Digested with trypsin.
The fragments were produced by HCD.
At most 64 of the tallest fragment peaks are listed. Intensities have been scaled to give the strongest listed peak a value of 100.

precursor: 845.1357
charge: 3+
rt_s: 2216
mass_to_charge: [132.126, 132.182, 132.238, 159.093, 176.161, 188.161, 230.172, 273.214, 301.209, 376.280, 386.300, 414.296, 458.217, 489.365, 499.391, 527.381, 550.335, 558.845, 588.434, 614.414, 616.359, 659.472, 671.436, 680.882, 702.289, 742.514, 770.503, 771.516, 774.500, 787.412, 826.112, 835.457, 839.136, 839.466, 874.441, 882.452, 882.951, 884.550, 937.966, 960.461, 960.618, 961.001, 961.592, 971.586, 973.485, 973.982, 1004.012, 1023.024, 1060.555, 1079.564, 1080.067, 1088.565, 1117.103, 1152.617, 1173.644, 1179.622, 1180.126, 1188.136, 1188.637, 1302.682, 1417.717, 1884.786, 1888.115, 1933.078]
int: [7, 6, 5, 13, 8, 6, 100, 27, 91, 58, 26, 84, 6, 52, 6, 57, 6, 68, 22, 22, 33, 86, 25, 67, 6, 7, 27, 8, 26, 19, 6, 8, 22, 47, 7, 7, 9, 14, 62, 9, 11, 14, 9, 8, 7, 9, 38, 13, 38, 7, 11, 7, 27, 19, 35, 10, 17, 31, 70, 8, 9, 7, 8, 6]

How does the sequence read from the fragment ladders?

The precursor m/z of 845.1357 at charge 3+ translates to a neutral mass of 2532.385 Da.

The y-ion series, read from the C-terminus, with a start of 19.018 (water plus a proton):
y1 376.280: +357.262 = K(+229.16)
y2 489.365: +113.085 = L/I
y3 588.434: +99.069 = V
y4 659.472: +71.038 = A
y5 774.500: +115.028 = D
From the final y ion to the whole peptide (MH+): 1758.89 = a gap that this step does not resolve

b-ion series, N-terminus onward, starting at 1.007 (a proton):
b1 301.209: +300.202 = A with the terminal +229.16
b2 414.296: +113.087 = L/I
b3 527.381: +113.085 = L/I
b4 614.414: +87.033 = S
b5 671.436: +57.022 = G
b6 770.503: +99.067 = V
b7 884.550: +114.047 = N
b8 971.586: +87.036 = S
b10 1173.644: +202.058 = a mass that would fit A + M, or C + V, or D + S
b11 1302.682: +129.038 = E
b12 1417.717: +115.035 = D

From b 1417.717, y 774.500 and the neutral mass: 342.18 = a mass that would fit R + W

That gives (+229.16)-ALLSGVNS[gap 202.058]ED[gap 342.18]DAVLK(+229.16); these steps do not settle the rest. Any L could be I.

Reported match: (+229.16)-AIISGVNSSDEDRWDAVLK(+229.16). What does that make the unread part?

202.058: SD, 202.059 by calculation
342.18: RW, 342.180 by calculation
The whole peptide comes to 2532.359 Da, against 2532.385 measured.

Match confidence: high
Explained peaks:
m/z 230.17: tag ion
m/z 301.21: b1
m/z 659.47: y4
m/z 414.30: b2
m/z 558.85: y7 2+
m/z 680.88: y9 2+
m/z 937.97: b15 2+
m/z 376.28: y1
m/z 527.38: b3
m/z 489.37: y2
m/z 839.47: p-NH3 3+
m/z 1060.56: y17 2+
m/z 1004.01: y16 2+
m/z 1173.64: b10
m/z 616.36: y8 2+
m/z 273.21: a1
m/z 770.50: b6
m/z 1117.10: y18 2+
m/z 774.50: y5
m/z 386.30: a2
m/z 671.44: b5
m/z 614.41: b4
m/z 839.14: p-H2O 3+
m/z 588.43: y3
m/z 787.41: b13 2+
m/z 884.55: b7
m/z 159.09: immonium W
m/z 1023.02: b17 2+
m/z 1080.07: b18 2+ M+1
m/z 973.98: b16 2+ M+1
m/z 1417.72: b12
m/z 882.95: y13 2+ M+1
m/z 971.59: b8
m/z 1302.68: b11
m/z 882.45: y13 2+
m/z 1079.56: b18 2+
m/z 742.51: a6
m/z 973.49: b16 2+
m/z 499.39: a3
m/z 550.34: y7-NH3 2+
m/z 458.22: int(DRW)